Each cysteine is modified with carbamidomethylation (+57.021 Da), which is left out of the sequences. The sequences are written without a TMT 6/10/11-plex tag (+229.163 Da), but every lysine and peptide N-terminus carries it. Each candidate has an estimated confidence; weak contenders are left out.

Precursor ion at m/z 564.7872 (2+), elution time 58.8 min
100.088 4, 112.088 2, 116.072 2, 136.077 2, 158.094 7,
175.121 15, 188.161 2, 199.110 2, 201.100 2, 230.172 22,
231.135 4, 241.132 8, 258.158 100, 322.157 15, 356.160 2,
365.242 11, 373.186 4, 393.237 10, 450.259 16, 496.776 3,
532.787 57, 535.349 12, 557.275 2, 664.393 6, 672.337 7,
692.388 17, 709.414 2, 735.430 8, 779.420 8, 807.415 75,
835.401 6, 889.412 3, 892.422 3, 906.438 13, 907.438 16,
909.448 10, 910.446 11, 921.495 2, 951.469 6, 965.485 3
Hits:
1. YGIEDM[+15.9949]R - confident
PTMs: oxidation on M6
Molecular formula: C45[13C]4H78N11[15N]O16S
Theoretical neutral mass: 1127.5484 Da
Intensity explained: 78%
Bonds covered: 5 of 6
Source protein: Phenylalanine--tRNA ligase alpha subunit (pheS, B8G0L8)
Residues: 321-327
Residues whose order the peaks leave open: I3-E4
Explained peaks: y_2-CH4SO+ = 258.158; b_5+ = 807.415; prec-CH4SO++ = 532.787; cleaved tag = 230.172; b_4+ = 692.388; b_2+ = 450.259; y_2+ = 322.157; y_1+ = 175.121; a_3+ = 535.349; a_1+ = 365.242; b_1+ = 393.237; a_5+ = 779.420; y_1-NH3+ = 158.094; y_6-CH4SO+ = 672.337; a_4+ = 664.393; y_3-CH4SO+ = 373.186; imm R-NH3 = 112.088; imm Y = 136.077

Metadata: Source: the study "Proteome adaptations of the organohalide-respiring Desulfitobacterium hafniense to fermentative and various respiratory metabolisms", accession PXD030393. This one is from Desulfitobacterium hafniense DCB-2. Conditions of this sample: strain: DCB-2; material: cells; extract: OFF-Gel peptide fraction; fraction: 01. Digestion was done with trypsin. Fragmentation was carried out by HCD, with Orbitrap Fusion Lumos as the instrument.